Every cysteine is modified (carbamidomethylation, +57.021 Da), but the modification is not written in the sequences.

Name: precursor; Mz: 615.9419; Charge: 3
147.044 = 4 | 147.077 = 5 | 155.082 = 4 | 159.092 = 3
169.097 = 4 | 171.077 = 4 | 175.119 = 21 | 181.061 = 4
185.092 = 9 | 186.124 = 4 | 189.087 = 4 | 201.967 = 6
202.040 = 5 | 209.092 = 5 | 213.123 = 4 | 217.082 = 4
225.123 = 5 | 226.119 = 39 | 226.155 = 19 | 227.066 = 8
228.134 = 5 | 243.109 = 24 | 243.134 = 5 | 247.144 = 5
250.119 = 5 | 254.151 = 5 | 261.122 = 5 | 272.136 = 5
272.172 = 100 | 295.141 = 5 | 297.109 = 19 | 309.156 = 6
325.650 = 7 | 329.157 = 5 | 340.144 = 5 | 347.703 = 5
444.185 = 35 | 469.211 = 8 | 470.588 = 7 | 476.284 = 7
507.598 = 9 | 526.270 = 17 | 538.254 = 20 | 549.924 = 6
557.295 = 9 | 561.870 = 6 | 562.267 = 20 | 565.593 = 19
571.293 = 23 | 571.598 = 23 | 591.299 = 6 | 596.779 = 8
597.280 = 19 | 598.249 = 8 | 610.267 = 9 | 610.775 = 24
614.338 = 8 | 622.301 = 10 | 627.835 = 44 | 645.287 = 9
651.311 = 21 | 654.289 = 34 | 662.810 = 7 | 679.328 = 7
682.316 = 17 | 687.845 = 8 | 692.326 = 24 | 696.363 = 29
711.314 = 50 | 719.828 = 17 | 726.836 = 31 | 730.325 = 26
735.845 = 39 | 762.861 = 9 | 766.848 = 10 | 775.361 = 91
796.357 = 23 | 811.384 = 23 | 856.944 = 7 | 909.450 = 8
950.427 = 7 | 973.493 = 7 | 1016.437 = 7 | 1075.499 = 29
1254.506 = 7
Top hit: RDGDSYRSPWSNKYD
ID confidence: almost certain
Precursor mass error: -2.1 ppm
Intensity explained: 24%
Bonds covered: 8 of 14
Source protein: F-actin-capping protein subunit beta (Capzb, P47757)
Species: Mus musculus
Precursor neutral mass: 1844.804 Da
Peaks accounted for: 159.09 (W immonium) | 261.12 (y4-H2O++) | 272.14 (b2) | 297.11 (y2) | 329.16 (b3) | 444.19 (b4) | 469.21 (b8++) | 610.27 (precursor-NH3+++) | 610.78 (b10++) | 645.29 (b11-H2O++) | 654.29 (b11++) | 711.31 (b12++) | 766.85 (b13-NH3++) | 775.36 (b13++)

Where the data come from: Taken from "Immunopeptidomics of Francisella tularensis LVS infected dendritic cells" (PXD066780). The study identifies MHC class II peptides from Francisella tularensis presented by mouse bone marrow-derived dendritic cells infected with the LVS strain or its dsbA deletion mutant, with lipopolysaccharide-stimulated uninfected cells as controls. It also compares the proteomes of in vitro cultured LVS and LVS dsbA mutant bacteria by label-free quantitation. Enzyme: none (no digestion step). The instrument was Q Exactive.